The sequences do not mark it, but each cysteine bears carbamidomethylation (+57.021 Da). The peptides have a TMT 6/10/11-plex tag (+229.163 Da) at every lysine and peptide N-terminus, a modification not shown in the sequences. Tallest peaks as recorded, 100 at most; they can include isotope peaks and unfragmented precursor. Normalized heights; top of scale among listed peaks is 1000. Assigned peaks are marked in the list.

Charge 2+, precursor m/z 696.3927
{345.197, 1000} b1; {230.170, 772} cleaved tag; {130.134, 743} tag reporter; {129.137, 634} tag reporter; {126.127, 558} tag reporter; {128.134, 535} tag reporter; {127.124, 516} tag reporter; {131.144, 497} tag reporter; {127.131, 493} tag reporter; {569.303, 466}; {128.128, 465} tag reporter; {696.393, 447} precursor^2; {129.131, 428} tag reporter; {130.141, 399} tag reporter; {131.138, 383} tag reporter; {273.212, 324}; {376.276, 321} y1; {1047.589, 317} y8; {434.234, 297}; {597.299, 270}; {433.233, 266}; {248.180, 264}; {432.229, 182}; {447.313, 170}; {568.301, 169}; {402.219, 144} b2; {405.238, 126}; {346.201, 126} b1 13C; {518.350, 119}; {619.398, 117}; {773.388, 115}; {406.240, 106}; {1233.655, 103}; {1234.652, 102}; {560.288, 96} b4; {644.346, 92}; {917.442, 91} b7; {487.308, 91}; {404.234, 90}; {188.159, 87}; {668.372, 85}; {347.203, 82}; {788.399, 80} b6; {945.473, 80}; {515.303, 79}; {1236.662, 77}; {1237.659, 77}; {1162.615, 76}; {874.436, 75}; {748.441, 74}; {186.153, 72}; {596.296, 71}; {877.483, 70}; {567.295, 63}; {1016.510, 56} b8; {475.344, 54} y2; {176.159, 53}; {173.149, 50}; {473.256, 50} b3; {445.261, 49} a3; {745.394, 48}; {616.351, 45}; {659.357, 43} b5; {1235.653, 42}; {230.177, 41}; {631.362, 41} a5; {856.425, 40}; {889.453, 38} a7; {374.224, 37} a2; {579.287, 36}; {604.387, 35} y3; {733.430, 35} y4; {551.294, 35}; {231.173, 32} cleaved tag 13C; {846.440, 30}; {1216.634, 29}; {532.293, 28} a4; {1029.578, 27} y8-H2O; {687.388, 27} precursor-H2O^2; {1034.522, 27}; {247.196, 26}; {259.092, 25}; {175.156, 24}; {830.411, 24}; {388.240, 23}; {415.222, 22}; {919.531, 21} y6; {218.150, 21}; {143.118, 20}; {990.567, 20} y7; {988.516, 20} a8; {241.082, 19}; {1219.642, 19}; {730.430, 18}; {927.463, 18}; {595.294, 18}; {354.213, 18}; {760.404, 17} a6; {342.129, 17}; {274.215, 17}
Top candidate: DGASVEEVK
Estimated confidence: 99%
PTMs: only the fixed ones | Elemental formula: C54[13C]8H104N12[15N]2O21 | Theoretical neutral mass: 1390.7710 Da | Share of listed intensity explained: 64% | Protein match: Nuclear autoantigenic sperm protein (Nasp, Q66HD3) | Species: Rattus norvegicus | Measured neutral mass: 1390.771 Da | Residues the ladder does not order: none

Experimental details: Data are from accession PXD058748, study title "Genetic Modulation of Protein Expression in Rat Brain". Sample origin: Rattus norvegicus. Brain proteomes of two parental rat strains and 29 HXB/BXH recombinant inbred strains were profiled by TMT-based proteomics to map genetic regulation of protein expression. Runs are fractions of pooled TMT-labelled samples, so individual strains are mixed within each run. Experimental condition: material: whole brain. The protein sample was treated with trypsin for digestion. For these measurements the instrument was Orbitrap Fusion and fragmentation was done by HCD.